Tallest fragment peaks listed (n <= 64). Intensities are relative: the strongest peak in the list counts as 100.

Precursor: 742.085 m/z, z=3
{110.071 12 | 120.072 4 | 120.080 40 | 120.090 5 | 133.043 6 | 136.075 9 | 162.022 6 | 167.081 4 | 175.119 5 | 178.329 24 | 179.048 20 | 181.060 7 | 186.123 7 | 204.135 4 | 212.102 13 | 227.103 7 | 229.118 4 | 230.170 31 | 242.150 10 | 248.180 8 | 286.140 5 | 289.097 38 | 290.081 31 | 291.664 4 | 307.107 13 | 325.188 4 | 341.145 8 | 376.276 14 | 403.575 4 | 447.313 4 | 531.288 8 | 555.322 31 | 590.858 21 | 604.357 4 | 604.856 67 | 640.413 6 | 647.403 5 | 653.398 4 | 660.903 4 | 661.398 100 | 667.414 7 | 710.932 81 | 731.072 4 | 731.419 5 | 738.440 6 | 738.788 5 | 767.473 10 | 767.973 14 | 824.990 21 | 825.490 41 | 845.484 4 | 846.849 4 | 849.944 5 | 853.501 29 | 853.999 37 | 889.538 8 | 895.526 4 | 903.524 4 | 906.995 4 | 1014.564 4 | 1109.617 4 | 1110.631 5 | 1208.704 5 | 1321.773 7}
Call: [+229.1629]-SK[+229.1629]TYGNVLVLDGVIQC[+57.0215] (0.99)
Modifications: a TMT 6/10/11-plex tag on the N-terminus, a TMT 6/10/11-plex tag on K2 and carbamidomethylation on C16; Chemical formula: C93[13C]8H168N22[15N]2O29S; Bond coverage: 9 of 15; From protein: Spermidine synthase (SRM, P19623); Protein positions: 56-71; Taxon: Homo sapiens; Peptide ends: one end was not made by the enzyme
Assigned peaks:
mz,ion
133.043,C(cam) immonium
136.075,Y immonium
179.048,y1
229.118,internal-LD
230.170,tag ion
242.150,internal-IQ
286.140,internal-LDG
289.097,y2-H2O
290.081,y2-NH3
307.107,y2
555.322,b6++
604.856,b7++
661.398,b8++
710.932,b9++
767.473,b10++
767.973,b10++ iso1
824.990,b11++
825.490,b11++ iso1
853.501,b12++
853.999,b12++ iso1
1208.704,b7

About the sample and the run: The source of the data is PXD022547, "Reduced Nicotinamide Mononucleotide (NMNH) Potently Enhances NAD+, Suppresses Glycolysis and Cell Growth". The material is from Homo sapiens. Experimental condition: material: cultured cells. Peptides were produced with trypsin as the protease. Acquisition: HCD on Orbitrap Fusion Lumos.